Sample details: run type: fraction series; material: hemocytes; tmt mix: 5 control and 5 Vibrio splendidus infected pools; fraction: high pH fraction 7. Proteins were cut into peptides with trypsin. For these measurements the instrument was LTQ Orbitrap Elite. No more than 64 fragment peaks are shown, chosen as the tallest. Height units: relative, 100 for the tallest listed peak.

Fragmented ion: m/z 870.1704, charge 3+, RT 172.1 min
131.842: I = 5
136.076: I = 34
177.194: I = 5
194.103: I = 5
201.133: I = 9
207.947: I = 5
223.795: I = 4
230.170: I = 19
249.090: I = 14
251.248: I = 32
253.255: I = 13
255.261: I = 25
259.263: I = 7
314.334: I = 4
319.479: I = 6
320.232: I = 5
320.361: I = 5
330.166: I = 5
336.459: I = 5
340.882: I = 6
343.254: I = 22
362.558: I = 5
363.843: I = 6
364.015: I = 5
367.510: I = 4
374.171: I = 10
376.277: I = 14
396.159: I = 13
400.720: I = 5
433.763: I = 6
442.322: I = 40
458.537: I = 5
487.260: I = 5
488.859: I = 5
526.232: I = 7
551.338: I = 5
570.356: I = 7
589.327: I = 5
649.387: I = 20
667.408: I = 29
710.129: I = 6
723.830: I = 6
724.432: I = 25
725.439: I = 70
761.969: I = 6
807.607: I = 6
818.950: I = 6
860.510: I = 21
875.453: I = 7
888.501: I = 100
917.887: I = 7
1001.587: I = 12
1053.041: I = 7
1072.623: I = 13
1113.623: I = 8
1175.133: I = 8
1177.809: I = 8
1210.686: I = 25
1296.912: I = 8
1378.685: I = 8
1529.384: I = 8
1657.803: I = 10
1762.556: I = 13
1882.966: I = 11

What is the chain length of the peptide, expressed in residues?
Peptide length = 19 residues.

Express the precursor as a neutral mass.
Mass (neutral) 2607.489 Da, computed as (m/z − 1.00728) × 3.

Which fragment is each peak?
376.28 [y1] | 570.36 [y2] | 667.41 [y3] | 724.43 [y4] | 1113.62 [y7] | 1210.69 [y8] | 343.25 [b1] | 442.32 [b2] | 725.44 [b5] | 888.50 [b6] | 1001.59 [b7] | 1072.62 [b8] | 860.51 [a6] | 374.17 [int. PFE] | 136.08 [Imm-Y] | 230.17 [intact tag]

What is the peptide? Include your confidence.
[+229.1629]-LVPEGYIAQVVPFELGPH[+57.0215]K[+229.1629] (confidence 90%)

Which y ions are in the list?
y1, y2, y3, y4, y7 and y8.

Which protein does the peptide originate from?
Calponin-homology (CH) domain-containing protein (MGAL_10B092334B, A0A8B6CEG0), residues 1247 to 1265.

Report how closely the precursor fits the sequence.
The computed m/z is 870.1683; the error is therefore +2.4 ppm.

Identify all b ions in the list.
b1, b2, b5, b6, b7 and b8.